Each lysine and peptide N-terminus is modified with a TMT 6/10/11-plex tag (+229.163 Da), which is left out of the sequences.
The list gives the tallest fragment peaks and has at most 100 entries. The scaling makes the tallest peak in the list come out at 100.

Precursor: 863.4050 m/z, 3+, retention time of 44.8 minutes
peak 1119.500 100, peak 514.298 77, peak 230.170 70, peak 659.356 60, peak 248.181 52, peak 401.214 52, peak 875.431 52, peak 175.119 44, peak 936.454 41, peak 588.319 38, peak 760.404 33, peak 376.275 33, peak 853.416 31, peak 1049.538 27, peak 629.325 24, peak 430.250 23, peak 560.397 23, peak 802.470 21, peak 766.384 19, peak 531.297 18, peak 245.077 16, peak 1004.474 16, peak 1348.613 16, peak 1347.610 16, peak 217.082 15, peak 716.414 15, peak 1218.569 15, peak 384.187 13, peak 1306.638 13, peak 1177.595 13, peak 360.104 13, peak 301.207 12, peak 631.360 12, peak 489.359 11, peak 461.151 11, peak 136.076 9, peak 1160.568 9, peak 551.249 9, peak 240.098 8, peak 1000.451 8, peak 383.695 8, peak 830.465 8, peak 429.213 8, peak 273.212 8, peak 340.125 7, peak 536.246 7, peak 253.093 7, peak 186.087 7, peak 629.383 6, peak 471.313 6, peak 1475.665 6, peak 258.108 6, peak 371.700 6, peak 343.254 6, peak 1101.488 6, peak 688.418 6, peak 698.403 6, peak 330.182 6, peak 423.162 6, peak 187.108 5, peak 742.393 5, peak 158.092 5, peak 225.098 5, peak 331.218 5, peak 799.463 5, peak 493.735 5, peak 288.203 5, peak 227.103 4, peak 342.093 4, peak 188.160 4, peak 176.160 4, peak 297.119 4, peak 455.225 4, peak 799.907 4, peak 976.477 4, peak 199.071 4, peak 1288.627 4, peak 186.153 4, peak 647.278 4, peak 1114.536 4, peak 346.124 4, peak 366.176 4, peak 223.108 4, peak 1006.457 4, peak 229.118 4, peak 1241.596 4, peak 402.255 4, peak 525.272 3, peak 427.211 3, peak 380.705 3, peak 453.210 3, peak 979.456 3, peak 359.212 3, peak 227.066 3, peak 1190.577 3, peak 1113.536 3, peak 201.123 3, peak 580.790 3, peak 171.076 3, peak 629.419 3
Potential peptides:
#1 AETGATDEDVEQLM[Oxidation]SHDLPER | 99%
Modifications: oxidation on M14
Chemical formula: C103[13C]4H171N28[15N]O43S
Error: +0.8 ppm
Bond coverage: 19 of 20
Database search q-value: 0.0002
Protein's organism: Drosophila melanogaster
Observed mass: 2587.193 Da
Order taken from the database: P19-E20
Fragment ions: 158.092 is y(1)-NH3+; 175.119 is y(1)+; 199.071 is internal TD-H2O; 201.123 is internal VE-CO; 217.082 is internal TD; 225.098 is internal SH; 227.066 is internal DE-H2O; 227.103 is internal PE; 229.118 is internal VE; 230.170 is intact tag; 240.098 is internal EQ-H2O; 245.077 is internal DE; 253.093 is internal HD; 258.108 is internal EQ; 273.212 is a(1)+; 301.207 is b(1)+; 340.125 is internal SHD; 342.093 is internal DED-H2O; 346.124 is internal TDE; 360.104 is internal DED; 366.176 is internal HDL; 383.695 is y(6)++; 384.187 is y(3)-NH3+; 401.214 is y(3)+; 402.255 is a(2)+; 427.211 is y(7)++; 430.250 is b(2)+; 453.210 is internal SHDL; 461.151 is internal TDED; 514.298 is y(4)+; 531.297 is b(3)+; 588.319 is b(4)+; 629.325 is y(5)+; 631.360 is a(5)+; 659.356 is b(5)+; 742.393 is b(6)-H2O+; 760.404 is b(6)+; 766.384 is y(6)+; 853.416 is y(7)+; 875.431 is b(7)+; 936.454 is y(8)-CH4SO+; 976.477 is a(8)+; 1000.451 is y(8)+; 1004.474 is b(8)+; 1049.538 is y(9)-CH4SO+; 1101.488 is b(9)-H2O+; 1113.536 is y(9)+; 1114.536 is y(9)+ iso1; 1119.500 is b(9)+; 1177.595 is y(10)-CH4SO+; 1190.577 is a(10)+; 1218.569 is b(10)+; 1241.596 is y(10)+; 1306.638 is y(11)-CH4SO+; 1347.610 is b(11)+; 1348.613 is b(11)+ iso1; 1475.665 is b(12)+

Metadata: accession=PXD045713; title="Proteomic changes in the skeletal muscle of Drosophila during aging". Taxonomy: Drosophila melanogaster. Conditions of this sample: run type: fraction series; strain: w1118; material: thorax (skeletal muscle), male; mixed conditions: age 1 week and 8 weeks; fraction: 14. Peptides were generated by digestion with trypsin. Instrument: Orbitrap Fusion (fragmentation by HCD).